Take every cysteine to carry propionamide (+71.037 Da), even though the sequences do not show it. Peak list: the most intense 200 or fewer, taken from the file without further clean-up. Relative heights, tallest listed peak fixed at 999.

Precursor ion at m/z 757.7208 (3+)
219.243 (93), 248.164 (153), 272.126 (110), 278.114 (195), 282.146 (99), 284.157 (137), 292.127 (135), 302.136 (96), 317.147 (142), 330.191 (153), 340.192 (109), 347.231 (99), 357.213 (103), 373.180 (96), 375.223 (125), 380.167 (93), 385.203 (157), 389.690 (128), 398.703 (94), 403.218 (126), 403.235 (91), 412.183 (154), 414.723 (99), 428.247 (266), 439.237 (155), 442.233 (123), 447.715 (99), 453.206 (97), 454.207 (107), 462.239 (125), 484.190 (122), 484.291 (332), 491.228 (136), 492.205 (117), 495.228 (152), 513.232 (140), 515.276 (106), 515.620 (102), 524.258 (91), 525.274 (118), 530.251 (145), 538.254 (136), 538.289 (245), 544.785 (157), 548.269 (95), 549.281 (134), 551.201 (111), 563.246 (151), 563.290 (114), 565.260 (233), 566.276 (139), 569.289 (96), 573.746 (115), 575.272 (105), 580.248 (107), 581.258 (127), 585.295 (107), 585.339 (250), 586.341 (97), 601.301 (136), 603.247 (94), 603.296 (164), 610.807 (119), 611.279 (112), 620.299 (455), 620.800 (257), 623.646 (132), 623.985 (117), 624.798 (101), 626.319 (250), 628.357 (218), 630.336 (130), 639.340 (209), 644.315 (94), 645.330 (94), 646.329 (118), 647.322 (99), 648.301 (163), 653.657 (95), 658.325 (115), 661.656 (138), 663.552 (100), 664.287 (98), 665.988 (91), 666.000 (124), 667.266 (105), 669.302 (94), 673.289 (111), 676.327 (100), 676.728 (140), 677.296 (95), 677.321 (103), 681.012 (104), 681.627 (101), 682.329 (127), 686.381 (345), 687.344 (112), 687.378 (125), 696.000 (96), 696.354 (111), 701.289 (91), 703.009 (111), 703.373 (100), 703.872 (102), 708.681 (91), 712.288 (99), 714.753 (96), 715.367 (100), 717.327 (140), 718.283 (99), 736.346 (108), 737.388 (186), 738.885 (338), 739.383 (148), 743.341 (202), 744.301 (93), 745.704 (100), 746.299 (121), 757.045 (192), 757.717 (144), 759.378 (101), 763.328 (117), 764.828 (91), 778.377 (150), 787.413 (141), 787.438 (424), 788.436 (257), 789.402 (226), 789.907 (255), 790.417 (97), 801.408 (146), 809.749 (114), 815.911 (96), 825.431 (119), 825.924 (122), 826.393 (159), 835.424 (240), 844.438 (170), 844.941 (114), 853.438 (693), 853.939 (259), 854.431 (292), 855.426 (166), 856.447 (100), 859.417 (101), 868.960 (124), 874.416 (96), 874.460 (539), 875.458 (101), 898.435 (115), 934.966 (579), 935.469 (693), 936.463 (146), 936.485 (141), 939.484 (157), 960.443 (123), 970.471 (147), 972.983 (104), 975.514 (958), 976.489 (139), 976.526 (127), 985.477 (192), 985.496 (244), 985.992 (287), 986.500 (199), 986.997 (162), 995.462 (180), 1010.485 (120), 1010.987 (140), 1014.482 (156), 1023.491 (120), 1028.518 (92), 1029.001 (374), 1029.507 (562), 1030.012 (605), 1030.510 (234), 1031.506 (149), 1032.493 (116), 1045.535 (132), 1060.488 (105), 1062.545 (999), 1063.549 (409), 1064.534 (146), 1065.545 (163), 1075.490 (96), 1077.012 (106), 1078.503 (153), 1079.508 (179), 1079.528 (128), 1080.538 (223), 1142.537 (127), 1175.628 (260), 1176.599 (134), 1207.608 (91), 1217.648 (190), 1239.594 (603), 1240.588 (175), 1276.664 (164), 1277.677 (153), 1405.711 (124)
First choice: LTSTYGATAETLSTSTTTHVTK
Reliability: 0.99
PTMs: none; Error: +5.6 ppm; Source protein: Band 4.1-like protein 1 (EPB41L1, Q9H4G0); Residues: 792-813; Taxon: Homo sapiens; Observed mass: 2270.141 Da; Termini: one end was not made by the enzyme; Residues the ladder does not order: G6-A7, T21-K22
Ions assigned:
y_10+ 1062.545
y_9+ 975.514
y_17++ 853.438
y_18++ M+1 935.469
y_20++ M+2 1030.012
y_18++ 934.966
y_20++ M+1 1029.507
y_8+ 874.460
y_7+ 787.438
y_10+ M+1 1063.549
y_20++ 1029.001
y_6+ 686.381
y_14++ 738.885
y_4+ 484.291
y_19++ M+1 985.992
y_11+ 1175.628
y_17++ M+1 853.939
y_7+ M+1 788.436
y_15++ M+1 789.907
y_5+ 585.339
a_5+ 538.289
y_19++ 985.496
y_20++ M+3 1030.510
y_15++ 789.402
y_19++ M+2 986.500
b_10+ 995.462
b_11-H2O+ M+1 1079.508
y_17-H2O++ 844.438
y_12+ 1276.664
y_19++ M+3 986.997
b_4-H2O+ 385.203
y_2+ 248.164
b_11-H2O+ 1078.503
y_12+ M+1 1277.677
y_14++ M+1 739.383
p+++ 757.717
y_19-H2O++ 976.489
b_5+ 566.276
b_3-H2O+ 284.157
internal YGA 292.127
y_10-NH3+ 1045.535
y_12-NH3++ 630.336
y_21++ 1079.528
y_9+ M+1 976.526
b_4+ 403.218
a_4+ 375.223
y_13+ 1405.711
y_17-H2O++ M+1 844.941
y_13++ M+1 703.872
y_8+ M+1 875.458
b_7-H2O+ 676.327
y_13++ 703.373
y_8-H2O+ 856.447
y_3+ 347.231
y_5+ M+1 586.341
internal TAE 302.136
y_16-H2O++ 815.911
b_5-H2O+ 548.269

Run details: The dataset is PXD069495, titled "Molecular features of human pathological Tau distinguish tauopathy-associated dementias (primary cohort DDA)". Taxonomy: Homo sapiens. Sample conditions: material: cerebral cortex; clinical group: Alzheimer disease; extract: sarkosyl-insoluble fraction. Digestion protease: trypsin. Run on timsTOF Pro.